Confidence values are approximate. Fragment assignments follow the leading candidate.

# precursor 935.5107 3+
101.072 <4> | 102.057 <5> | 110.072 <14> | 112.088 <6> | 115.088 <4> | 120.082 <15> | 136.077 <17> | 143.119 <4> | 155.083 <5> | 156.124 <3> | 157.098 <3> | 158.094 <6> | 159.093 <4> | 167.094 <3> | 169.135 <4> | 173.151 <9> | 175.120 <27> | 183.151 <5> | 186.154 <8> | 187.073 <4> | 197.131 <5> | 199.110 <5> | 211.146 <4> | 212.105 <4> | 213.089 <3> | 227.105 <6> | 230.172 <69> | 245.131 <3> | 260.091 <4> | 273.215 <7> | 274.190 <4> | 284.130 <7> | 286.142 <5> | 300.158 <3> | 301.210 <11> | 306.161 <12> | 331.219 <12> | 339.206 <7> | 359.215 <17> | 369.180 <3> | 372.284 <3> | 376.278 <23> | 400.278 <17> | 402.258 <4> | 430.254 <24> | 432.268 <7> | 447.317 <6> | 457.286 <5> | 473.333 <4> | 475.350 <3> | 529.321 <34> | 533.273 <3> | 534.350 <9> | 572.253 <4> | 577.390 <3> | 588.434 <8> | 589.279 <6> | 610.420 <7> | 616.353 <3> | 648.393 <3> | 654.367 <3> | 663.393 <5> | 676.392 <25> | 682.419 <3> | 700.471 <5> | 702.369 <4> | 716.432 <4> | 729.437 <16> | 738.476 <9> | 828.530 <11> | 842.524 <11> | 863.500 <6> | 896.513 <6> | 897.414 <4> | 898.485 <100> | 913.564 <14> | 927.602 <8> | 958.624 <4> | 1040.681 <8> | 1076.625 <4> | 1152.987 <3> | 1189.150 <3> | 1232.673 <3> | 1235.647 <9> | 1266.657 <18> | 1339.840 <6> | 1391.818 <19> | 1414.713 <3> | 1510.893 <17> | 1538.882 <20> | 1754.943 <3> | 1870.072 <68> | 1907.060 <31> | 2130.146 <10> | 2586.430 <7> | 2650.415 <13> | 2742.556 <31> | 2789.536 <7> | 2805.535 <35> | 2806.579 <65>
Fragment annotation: E immonium = 102.057 | R-NH3 immonium = 112.088 | F immonium = 120.082 | y1-NH3 = 158.094 | y1 = 175.120 | tag ion = 230.172 | y2 = 306.161 | a1 = 331.219 | b1 = 359.215 | PGVD internal = 369.180 | a2 = 402.258 | b2 = 430.254 | b3 = 529.321 | y5-NH3 = 572.253 | y5 = 589.279 | a4 = 648.393 | b4 = 676.392 | y6 = 702.369 | PFNK[+229.1629] internal = 716.432 | PFNK[+229.1629]F internal = 863.500 | b12^2+ = 896.513 | y8 = 898.485 | y12 = 1266.657 | b8 = 1391.818 | a9 = 1510.893 | b9 = 1538.882 | b13 = 1907.060
Peptide: [+229.1629]-EAVFPFNK[+229.1629]FPGVDPVLGPEMR
Assignment confidence: 99%
Elemental formula: C126[13C]8H204N28[15N]2O33S
Calculated mass: 2803.5137 Da
Precursor error: -1.2 ppm
Explained intensity: 44%
Cleavages seen: 12 of 20
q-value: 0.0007
Neutral mass: 2803.510 Da
Stretches of unproven order: P5-K8, P10-V12, P14-V15, G17-E19

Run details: The sample was obtained from Cupriavidus necator H16. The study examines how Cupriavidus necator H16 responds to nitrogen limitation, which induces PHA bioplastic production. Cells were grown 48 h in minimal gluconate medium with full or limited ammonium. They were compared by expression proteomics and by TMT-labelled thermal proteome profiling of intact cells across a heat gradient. Cells lysed in urea or heated over a 30–100 °C gradient then lysed; tryptic digestion, TMT-10plex labelling for thermal profiling; nano-LC C18, 300 min gradient; Q Exactive positive mode, top-12 DDA HCD; MaxQuant search. The sample: strain: H16; material: cells. Peptides were produced with trypsin as the protease. These spectra were measured on Q Exactive. Where isotope peaks gave a fragment's charge, it was converted to its singly charged m/z.